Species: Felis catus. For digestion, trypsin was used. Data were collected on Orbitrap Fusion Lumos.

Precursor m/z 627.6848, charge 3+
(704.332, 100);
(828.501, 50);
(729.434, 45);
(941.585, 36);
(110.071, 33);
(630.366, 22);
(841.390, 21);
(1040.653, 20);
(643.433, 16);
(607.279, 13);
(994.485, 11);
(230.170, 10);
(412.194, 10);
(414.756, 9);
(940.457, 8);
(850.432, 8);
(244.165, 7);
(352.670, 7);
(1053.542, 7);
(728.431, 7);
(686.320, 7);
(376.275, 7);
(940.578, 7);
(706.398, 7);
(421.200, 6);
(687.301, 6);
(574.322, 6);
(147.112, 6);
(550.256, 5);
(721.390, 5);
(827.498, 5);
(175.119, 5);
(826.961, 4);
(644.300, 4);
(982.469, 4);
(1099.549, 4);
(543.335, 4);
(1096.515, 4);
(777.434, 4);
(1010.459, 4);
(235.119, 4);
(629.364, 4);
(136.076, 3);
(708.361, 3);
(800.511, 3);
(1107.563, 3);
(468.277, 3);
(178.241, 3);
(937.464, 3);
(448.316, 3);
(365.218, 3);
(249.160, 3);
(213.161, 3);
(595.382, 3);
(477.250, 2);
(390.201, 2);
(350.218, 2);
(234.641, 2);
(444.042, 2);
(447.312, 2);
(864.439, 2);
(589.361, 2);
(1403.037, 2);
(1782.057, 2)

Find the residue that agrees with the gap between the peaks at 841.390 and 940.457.
Observed difference: 99.067. Matching residue: valine (V). Residue mass: 99.068.

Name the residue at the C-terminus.
Residue: arginine (R).

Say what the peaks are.
H immonium 110.071
y1 175.119
int VL 213.161
whole tag 230.170
int HP 235.119
int LVH 350.218
y8^2 352.670
y9-H2O^2 412.194
y9^2 421.200
y6 550.256
b9^2 589.361
y7 607.279
b4 630.366
y8-H2O 686.320
y8-NH3 687.301
y8 704.332
b5 729.434
a6 800.511
b6 828.501
y9 841.390
y10 940.457
b7 941.585
b8 1040.653
y11 1053.542

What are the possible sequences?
{"(+229.16)-VTAEVVLVHPGGGSSSR": "confident"}

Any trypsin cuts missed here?
Count: 0.

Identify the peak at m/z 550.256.
m/z: 550.256 | Ion: y6 | Description: the last 6 residues (GGSSSR), charge 1+

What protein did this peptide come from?
Dolichyl-diphosphooligosaccharide--protein glycosyltransferase subunit 1 (RPN1, A0ABI7X044), residues 49 to 65.

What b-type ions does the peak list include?
b4, b5, b6, b7, b8 and b9.